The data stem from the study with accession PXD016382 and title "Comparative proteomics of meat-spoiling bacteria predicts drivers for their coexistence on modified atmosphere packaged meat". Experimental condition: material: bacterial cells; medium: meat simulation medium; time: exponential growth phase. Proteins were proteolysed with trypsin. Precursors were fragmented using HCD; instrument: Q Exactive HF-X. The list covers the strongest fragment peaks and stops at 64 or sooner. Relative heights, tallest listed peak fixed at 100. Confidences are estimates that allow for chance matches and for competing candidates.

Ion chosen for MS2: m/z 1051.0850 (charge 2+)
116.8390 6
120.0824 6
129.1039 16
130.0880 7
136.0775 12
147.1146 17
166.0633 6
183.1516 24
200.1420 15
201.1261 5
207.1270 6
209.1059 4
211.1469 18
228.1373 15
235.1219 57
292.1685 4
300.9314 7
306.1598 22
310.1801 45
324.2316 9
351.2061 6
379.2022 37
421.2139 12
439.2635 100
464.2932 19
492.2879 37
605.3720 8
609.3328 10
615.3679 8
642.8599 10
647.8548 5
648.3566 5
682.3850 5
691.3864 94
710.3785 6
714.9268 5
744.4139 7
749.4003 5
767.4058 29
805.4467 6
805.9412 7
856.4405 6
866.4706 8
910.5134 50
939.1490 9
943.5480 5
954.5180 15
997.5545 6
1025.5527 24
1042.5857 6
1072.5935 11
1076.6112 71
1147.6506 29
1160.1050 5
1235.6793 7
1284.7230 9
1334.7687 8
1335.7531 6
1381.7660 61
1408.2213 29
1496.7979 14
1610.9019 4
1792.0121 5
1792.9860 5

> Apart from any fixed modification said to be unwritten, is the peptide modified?
Yes; cyclisation to pyroglutamate on the N-terminus.

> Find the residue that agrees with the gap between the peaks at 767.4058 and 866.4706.
The peaks are 99.0648 apart, matching valine (V) with residue mass 99.0684.

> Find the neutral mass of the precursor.
In daltons, 2100.155, from (m/z − 1.00728) × 2.

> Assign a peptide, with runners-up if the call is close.
#1 (pyro)-QAVPLLDPHAPLVGTGIEYK (99%)

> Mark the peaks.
{"y(1)-H2O": 129.1039, "y(1)-NH3": 130.0880, "immonium Y": 136.0775, "y(1)": 147.1146, "internal PL-CO": 183.1516, "internal PH-CO": 207.1270, "internal HA": 209.1059, "internal PL": 211.1469, "internal PH": 235.1219, "y(2)-H2O": 292.1685, "internal PHA": 306.1598, "y(2)": 310.1801, "internal PLL": 324.2316, "a(4)": 351.2061, "b(4)": 379.2022, "y(3)-H2O": 421.2139, "internal PLLD": 439.2635, "a(5)": 464.2932, "b(5)": 492.2879, "b(6)": 605.3720, "y(5)": 609.3328, "internal PHAPLV": 615.3679, "y(12)++": 642.8599, "y(13)-H2O++": 682.3850, "y(13)++": 691.3864, "y(6)": 710.3785, "y(7)": 767.4058, "y(15)++": 805.4467, "y(15)++ 13C": 805.9412, "y(8)": 866.4706, "y(17)++": 910.5134, "b(9)": 954.5180, "a(10)": 997.5545, "b(10)": 1025.5527, "y(10)": 1076.6112, "y(11)": 1147.6506, "y(12)": 1284.7230, "b(13)": 1334.7687, "y(13)": 1381.7660, "y(14)": 1496.7979}

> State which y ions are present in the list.
y1, y2, y5, y6, y7, y8, y10, y11, y12, y13, y14, y15 and y17.

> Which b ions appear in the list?
b4, b5, b6, b9, b10 and b13.

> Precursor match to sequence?
The calculated value is m/z 1051.0700, and the resulting error is +14.2 ppm.